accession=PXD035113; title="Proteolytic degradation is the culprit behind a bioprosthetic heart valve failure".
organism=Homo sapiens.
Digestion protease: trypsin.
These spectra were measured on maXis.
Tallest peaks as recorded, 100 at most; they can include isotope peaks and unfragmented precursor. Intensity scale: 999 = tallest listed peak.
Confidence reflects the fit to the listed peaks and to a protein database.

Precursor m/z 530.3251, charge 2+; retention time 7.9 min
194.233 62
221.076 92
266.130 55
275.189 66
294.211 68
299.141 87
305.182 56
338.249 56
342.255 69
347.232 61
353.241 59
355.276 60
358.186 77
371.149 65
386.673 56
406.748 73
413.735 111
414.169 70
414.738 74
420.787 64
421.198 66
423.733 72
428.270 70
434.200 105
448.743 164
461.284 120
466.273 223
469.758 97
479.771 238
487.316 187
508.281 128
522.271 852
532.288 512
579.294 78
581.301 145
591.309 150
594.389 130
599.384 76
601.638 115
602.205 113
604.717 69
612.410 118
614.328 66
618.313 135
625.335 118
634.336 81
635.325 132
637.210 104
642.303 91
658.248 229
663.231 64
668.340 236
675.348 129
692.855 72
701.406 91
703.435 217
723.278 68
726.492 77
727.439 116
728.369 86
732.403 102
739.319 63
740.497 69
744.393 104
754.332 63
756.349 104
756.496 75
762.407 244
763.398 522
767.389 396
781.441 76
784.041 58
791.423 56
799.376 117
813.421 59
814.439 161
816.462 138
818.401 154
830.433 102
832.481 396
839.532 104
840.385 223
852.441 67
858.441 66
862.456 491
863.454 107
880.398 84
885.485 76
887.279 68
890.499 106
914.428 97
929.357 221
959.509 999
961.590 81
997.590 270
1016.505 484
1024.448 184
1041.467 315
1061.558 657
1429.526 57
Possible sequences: not identified